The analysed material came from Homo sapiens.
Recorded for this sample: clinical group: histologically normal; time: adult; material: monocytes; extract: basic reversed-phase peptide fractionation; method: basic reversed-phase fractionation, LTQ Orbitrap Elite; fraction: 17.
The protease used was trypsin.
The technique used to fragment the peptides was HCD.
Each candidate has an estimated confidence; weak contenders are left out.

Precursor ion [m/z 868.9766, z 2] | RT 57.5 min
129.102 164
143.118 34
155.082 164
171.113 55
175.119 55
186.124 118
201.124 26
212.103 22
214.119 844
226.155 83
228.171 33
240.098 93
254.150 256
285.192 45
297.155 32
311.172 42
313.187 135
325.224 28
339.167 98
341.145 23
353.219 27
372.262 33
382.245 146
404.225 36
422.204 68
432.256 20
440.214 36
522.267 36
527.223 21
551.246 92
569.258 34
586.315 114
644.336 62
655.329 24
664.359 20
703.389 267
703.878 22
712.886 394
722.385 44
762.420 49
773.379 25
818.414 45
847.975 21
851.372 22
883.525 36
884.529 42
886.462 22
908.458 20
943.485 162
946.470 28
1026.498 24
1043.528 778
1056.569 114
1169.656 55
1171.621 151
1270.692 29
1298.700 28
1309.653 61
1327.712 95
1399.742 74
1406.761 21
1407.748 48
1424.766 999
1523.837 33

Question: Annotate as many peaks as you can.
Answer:
y1: 175.119
y4: 404.225
y6: 703.389
y7: 818.414
y8: 946.470
y9: 1043.528
y9++: 522.267
y10: 1171.621
y10++: 586.315
y11: 1270.692
y12: 1327.712
y12++: 664.359
y13: 1424.766
y13++: 712.886
y14: 1523.837
y14++: 762.420
b2: 214.119
b3: 313.187
y9-NH3: 1026.498
y13-H2O: 1406.761
y13-NH3: 1407.748
y13-H2O++: 703.878
a2: 186.124
a3: 285.192
int. PG: 155.082
int. IS: 201.124
int. KP: 226.155
int. VK: 228.171
int. VPG: 254.150
int. VKP: 325.224
int. PQD: 341.145
int. VVPG: 353.219
int. PGVK: 382.245
int. PQDW: 527.223

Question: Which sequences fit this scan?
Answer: [+43.0058]-AVVPGVKPQDWISAAR, confident

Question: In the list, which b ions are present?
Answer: b2 and b3.

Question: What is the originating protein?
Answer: Endoplasmic reticulum membrane protein complex subunit 7 (EMC7, Q9NPA0), residues 51 to 66.